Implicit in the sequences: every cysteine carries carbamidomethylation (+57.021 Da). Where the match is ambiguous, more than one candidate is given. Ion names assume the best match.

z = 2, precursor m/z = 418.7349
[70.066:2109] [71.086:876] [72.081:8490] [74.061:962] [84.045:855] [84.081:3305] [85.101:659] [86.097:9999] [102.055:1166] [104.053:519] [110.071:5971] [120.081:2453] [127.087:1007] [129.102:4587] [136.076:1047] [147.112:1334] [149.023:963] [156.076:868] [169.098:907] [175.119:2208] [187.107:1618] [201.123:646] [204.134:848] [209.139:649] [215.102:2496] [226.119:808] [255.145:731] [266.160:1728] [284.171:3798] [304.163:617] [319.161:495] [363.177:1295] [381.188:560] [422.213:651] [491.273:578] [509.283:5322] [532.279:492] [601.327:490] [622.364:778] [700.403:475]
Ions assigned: y1 = 147.112 | y2 = 284.171 | y4 = 509.283 | y4^2 = 255.145 | y5 = 622.364 | b2 = 215.102 | y1-18 = 129.102 | y2-18 = 266.160 | y4-18 = 491.273 | a2 = 187.107 | int PQ = 226.119 | int PQH = 363.177 | imm P = 70.066 | imm V = 72.081 | imm Q-17 = 84.045 | imm K-17 = 84.081 | imm L/I = 86.097 | imm H = 110.071
Plausible peptides: {"VDIPQHK": 0.95}
Elemental formula: C37H61N11O11 | Calculated monoisotopic mass: 835.4552 Da | Intensity explained: 74% | Cleavages seen: 4 of 6 | Source protein: Piwi (DPMN_150059, A0A9D4J1P3) | Location: 307-313 | Taxon: Dreissena polymorpha

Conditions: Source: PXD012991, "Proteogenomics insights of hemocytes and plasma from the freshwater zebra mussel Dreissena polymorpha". The sample was taken from Dreissena polymorpha. The digesting enzyme was trypsin. The instrument was Q Exactive.